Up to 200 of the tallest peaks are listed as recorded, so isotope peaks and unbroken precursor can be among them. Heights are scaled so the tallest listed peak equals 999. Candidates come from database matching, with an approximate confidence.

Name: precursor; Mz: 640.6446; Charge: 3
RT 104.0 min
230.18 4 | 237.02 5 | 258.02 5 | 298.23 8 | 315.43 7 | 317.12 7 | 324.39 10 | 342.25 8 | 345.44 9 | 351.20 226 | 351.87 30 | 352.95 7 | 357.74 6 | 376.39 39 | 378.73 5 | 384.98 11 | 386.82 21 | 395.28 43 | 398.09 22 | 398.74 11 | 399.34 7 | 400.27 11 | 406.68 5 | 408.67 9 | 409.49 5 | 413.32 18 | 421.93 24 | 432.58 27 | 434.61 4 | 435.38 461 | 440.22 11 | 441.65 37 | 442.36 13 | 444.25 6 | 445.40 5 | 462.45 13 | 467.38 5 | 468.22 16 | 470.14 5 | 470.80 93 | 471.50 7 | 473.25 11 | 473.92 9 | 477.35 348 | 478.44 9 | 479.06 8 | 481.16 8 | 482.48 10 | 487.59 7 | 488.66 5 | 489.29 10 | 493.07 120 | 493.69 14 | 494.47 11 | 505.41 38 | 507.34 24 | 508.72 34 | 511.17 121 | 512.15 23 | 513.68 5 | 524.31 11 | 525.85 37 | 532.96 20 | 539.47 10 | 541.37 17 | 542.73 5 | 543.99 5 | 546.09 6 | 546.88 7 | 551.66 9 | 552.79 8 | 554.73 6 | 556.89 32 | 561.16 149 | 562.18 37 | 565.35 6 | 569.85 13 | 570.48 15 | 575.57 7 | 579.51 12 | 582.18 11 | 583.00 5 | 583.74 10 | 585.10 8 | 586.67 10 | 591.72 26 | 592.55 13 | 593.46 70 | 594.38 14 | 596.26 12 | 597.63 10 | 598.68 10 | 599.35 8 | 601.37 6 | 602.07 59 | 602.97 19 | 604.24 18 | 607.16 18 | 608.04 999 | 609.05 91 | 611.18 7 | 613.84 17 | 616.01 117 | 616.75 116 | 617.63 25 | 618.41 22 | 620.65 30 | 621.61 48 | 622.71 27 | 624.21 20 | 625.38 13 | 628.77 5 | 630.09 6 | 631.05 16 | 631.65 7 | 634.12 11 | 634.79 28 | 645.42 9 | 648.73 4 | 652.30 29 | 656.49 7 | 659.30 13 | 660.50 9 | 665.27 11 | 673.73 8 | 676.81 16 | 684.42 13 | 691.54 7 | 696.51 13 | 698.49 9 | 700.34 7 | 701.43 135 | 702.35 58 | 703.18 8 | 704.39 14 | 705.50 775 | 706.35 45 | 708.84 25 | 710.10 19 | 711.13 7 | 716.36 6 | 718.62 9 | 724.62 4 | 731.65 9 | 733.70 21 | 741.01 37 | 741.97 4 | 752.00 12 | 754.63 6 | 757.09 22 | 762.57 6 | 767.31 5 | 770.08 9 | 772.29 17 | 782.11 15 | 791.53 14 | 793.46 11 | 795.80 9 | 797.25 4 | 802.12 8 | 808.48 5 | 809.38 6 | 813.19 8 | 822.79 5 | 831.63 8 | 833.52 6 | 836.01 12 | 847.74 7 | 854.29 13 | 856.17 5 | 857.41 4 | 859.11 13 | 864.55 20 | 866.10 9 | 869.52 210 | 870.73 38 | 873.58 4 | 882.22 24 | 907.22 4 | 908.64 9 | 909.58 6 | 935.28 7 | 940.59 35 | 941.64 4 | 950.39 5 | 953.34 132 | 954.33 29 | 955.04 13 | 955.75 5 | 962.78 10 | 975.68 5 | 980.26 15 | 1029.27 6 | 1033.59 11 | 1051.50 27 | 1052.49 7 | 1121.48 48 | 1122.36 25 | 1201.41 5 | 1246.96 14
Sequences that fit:
1. [Acetyl]-S[Phospho]ETAPAETAAPAPVEK[TMT6plex] (good, 95%)
2. [Acetyl]-SET[Phospho]APAETAAPAPVEK[TMT6plex] (speculative, 5%)
The peaks do not settle the modification site.
Molecular formula: C77[13C]4H132N18[15N]O32P
Cleavages seen: 10 of 15
Observed mass: 1918.912 Da
Peak labels (first sequence): 351.20 = y4++, 376.39 = y1, 386.82 = y5++, 435.38 = y6++, 441.65 = b9-H3PO4++, 470.80 = y7++, 477.35 = b10-H3PO4++, 493.07 = b4-H2O, 505.41 = y2, 511.17 = b4, 512.15 = b4 iso1, 525.85 = b11-H3PO4++, 556.89 = y9++, 561.16 = b12-H3PO4++, 608.04 = parent-H3PO4+++, 621.61 = y10++, 701.43 = y4, 702.35 = y4 iso1, 705.50 = y12++, 741.01 = y13++, 869.52 = y6, 940.59 = y7, 941.64 = y7 iso1, 953.34 = b10-H3PO4, 954.33 = b10-H3PO4 iso1, 1051.50 = b10, 1052.49 = b10 iso1, 1121.48 = b12-H3PO4, 1122.36 = b12-H3PO4 iso1

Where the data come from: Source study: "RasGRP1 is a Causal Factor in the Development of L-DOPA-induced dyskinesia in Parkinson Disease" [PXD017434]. Sample origin: Mus musculus. Sample conditions: material: striatum; treatment: L-DOPA; extract: phosphopeptide enrichment (Fe-NTA). Protein cleavage by trypsin. Tandem mass spectra were obtained on Orbitrap Fusion by means of CID fragmentation. Fragment m/z values are accurate only to about 0.5.